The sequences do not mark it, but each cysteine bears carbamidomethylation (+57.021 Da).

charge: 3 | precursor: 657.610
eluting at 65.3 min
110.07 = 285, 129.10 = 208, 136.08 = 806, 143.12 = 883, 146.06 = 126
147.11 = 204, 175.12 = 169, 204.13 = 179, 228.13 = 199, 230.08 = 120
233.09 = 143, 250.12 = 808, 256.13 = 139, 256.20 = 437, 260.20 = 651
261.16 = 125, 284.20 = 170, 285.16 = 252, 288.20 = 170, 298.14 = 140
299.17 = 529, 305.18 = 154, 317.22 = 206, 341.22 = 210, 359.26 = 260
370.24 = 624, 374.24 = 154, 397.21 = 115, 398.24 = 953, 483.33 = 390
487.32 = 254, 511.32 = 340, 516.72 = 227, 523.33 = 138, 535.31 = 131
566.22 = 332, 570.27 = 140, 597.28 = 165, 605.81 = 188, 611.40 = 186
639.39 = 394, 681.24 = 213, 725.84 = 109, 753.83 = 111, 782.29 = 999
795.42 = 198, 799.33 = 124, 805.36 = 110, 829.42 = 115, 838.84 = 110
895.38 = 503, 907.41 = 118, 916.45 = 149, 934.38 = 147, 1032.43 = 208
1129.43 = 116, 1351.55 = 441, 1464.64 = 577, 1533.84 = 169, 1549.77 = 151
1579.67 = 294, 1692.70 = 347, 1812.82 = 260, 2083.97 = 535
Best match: NYNDLGFN[+0.9840]HITDACCR - 75%; or N[+0.9840]YNDLGFNHITDACCR - 5%; or NYN[+0.9840]DLGFNHITDACCR - 5%
From protein: Phospholipase A2 (LOC724436, A0A7M7LKE8)
Measured neutral mass: 1969.808 Da
Matched peaks for the leading candidate: 175.12 y1 +R; 566.22 y4 +ACC; 681.24 y5 +D; 782.29 y6 +T; 895.38 y7 +I; 1032.43 y8 +H; 516.72 y8^2; 1351.55 y11 +GFN[+0.9840]; 1464.64 y12 +L; 1579.67 y13 +D; 838.84 y14-17^2; 250.12 a2; 110.07 immonium H; 136.08 immonium Y

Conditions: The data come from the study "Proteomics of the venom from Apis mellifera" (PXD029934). The material is from Apis mellifera. Conditions of this sample: material: crude venom. Digestion: trypsin. Analysis was carried out on Q Exactive HF-X.